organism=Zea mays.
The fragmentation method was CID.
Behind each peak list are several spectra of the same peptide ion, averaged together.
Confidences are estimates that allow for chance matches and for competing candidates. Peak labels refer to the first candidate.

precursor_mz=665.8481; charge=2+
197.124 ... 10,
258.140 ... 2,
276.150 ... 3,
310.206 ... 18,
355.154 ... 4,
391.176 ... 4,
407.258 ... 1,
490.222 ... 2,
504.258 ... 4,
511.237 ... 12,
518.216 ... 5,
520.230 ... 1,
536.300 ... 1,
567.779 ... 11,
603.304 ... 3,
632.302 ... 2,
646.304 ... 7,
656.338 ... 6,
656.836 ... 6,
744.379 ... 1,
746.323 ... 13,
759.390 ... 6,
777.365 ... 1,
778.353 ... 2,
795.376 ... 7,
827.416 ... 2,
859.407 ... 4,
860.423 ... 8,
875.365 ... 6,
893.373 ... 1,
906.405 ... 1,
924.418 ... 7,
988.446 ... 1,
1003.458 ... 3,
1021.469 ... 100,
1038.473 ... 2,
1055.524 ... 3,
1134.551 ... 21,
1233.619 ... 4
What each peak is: 276.150 (y2 +EK), 391.176 (y3 +D), 504.258 (y4 +L), 795.376 (y6 +QY), 924.418 (y7 +E), 1021.469 (y8 +P), 511.237 (y8^2+), 1134.551 (y9 +I), 567.779 (y9^2+), 1233.619 (y10 +V), 197.124 (b2 +PV), 310.206 (b3 +I), 407.258 (b4 +P), 536.300 (b5 +E), 827.416 (b7 +QY), 1055.524 (b9 +LD), 258.140 (y2-H2O), 777.365 (y6-H2O), 778.353 (y6-NH3), 906.405 (y7-H2O), 1003.458 (y8-H2O), 656.836 (precursor-H2O^2+), 355.154 (int. PEQ), 518.216 (int. PEQY), 520.230 (int. QYLD), 746.323 (int. PEQYLD)
Best hit: PVIPEQYLDEK (confidence 99%)
Molecular formula: C61H95N13O20
Theoretical neutral mass: 1329.6816 Da